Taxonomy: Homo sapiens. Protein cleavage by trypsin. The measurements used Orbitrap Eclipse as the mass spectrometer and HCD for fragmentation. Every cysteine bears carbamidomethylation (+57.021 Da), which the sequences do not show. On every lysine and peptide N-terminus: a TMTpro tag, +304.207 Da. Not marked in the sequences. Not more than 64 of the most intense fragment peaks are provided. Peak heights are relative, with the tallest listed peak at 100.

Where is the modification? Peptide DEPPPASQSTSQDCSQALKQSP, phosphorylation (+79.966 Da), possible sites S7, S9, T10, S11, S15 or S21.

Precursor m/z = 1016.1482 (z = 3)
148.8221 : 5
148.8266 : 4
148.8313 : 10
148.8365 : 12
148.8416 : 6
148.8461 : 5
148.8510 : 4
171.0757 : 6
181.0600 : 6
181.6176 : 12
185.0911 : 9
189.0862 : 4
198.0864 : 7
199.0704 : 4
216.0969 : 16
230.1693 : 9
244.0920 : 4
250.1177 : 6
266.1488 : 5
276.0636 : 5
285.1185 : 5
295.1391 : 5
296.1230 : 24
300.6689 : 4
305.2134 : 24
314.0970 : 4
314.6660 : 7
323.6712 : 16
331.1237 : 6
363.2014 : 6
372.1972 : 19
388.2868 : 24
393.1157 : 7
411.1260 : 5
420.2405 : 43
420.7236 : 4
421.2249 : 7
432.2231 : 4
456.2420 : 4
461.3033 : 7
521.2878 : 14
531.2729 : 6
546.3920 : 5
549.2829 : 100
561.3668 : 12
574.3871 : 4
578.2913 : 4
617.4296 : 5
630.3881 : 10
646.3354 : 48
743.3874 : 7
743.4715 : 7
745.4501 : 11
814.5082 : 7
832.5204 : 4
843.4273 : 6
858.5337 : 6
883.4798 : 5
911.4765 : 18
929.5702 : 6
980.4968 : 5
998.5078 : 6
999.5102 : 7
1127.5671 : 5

The residue carrying it is S21: DEPPPASQSTSQDCSQALKQS(ph)P. S21, not S15, is consistent with y3 at 411.1260 and y4 at 843.4273. Ion(s) y3 at 411.1260 and y4 at 843.4273: match for S21, no match for S11. The signal assigned to y3 at 411.1260 and y4 at 843.4273 is compatible with S21 and not with T10.

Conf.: 99%
Labelled peaks: 171.0757: int ST-H2O; 185.0911: y2-H3PO4; 189.0862: int ST; 198.0864: int SQ-H2O; 216.0969: int SQ; 244.0920: int QD; 266.1488: int PPA; 276.0636: int DC; 305.2134: intact tag; 331.1237: int SQD; 363.2014: int PPPA; 393.1157: y3-H2O; 411.1260: y3; 420.2405: b1; 521.2878: a2; 531.2729: b2-H2O; 546.3920: int LK; 549.2829: b2; 561.3668: int KQ; 578.2913: int PPPASQ; 617.4296: int ALK; 646.3354: b3; 743.3874: b4; 745.4501: y4-H3PO4; 843.4273: y4; 858.5337: y5-H3PO4; 883.4798: a6; 911.4765: b6; 929.5702: y6-H3PO4; 980.4968: b7-H2O; 998.5078: b7; 999.5102: b7 iso1